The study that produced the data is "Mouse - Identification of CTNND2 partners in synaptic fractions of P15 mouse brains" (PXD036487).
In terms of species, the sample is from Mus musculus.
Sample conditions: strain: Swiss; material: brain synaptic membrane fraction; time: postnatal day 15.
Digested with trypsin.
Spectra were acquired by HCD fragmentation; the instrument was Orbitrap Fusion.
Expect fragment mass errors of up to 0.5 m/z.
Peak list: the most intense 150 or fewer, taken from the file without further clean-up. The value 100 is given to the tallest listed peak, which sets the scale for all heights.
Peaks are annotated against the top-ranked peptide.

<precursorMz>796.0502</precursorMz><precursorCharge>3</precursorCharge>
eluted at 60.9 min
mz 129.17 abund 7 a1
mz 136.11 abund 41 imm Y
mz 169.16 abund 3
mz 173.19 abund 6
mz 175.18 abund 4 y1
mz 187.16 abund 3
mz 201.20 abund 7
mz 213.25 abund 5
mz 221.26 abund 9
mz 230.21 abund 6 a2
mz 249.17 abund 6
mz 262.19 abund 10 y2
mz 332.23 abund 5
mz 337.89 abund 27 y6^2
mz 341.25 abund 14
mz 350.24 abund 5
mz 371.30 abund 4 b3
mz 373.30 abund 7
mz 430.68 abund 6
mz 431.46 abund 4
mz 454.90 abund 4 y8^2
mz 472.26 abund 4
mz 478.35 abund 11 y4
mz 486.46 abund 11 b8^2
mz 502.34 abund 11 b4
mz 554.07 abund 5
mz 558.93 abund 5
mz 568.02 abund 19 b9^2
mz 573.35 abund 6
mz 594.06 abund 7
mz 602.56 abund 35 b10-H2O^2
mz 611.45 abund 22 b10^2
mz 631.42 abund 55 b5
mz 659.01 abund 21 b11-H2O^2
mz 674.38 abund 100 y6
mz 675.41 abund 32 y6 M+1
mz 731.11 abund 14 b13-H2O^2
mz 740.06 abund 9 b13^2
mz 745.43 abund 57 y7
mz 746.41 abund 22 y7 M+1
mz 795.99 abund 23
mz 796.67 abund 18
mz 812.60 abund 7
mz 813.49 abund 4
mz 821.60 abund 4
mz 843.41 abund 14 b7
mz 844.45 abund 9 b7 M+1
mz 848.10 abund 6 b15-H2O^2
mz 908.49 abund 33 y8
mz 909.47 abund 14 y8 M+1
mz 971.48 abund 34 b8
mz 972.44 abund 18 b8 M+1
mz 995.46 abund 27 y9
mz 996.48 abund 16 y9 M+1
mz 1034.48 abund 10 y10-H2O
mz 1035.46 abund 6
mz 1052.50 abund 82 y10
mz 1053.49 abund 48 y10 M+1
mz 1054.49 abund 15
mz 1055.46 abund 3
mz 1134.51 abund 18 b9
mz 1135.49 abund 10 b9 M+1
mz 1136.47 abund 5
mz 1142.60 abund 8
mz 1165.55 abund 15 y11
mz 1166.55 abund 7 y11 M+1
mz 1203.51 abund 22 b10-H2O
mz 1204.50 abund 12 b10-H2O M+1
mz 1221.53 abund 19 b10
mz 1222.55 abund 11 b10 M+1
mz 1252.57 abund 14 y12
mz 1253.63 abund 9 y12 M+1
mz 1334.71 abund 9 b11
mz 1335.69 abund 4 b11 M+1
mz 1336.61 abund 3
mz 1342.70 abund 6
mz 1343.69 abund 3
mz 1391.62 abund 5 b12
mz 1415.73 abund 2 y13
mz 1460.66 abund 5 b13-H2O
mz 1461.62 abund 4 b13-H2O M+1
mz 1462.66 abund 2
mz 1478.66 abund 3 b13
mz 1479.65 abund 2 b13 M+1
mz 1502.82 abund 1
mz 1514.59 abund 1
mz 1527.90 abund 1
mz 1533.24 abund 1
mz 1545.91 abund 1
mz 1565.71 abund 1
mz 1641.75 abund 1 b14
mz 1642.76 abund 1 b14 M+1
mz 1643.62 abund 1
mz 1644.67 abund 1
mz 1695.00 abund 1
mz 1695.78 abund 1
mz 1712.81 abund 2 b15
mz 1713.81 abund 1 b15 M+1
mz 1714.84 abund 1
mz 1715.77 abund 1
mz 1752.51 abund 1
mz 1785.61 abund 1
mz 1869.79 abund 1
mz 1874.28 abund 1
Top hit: RTLMEPDQYSLGSYAPVSESR - 99%
Chemical formula: C102H160N28O36S | Theoretical neutral mass: 2385.1271 Da | Precursor mass error: +0.7 ppm | Matched intensity: 82% | Backbone bonds with an ion: 15 of 20 | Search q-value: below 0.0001 | Source protein: Rap guanine nucleotide exchange factor 2 (Rapgef2, Q8CHG7) | Position in protein: 1191-1211 | Taxon: Mus musculus | Observed mass: 2385.129 Da